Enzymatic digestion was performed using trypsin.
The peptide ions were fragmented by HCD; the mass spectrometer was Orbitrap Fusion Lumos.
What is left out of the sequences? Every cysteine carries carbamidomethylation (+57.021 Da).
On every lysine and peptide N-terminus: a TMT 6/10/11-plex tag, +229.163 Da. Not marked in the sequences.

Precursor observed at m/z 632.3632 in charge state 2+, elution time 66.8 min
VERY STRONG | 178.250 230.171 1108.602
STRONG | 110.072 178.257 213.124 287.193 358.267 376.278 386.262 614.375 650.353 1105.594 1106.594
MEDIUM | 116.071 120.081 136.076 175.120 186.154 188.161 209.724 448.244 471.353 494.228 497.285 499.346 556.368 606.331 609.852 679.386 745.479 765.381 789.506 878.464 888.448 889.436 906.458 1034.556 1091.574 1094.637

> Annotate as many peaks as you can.
tag ion 230.171; b4+ 614.375; y1+ 376.278; y3+ 650.353; b1+ 287.193; b2+ 386.262; a2+ 358.267; y5+ 878.464; b6+ 888.448; y4+ 765.381; b3+ 499.346; a3+ 471.353

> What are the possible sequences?
GVLDCNK
Chance of being right: 0.98
Competing matches: none in contention

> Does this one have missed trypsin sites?
The peptide contains none.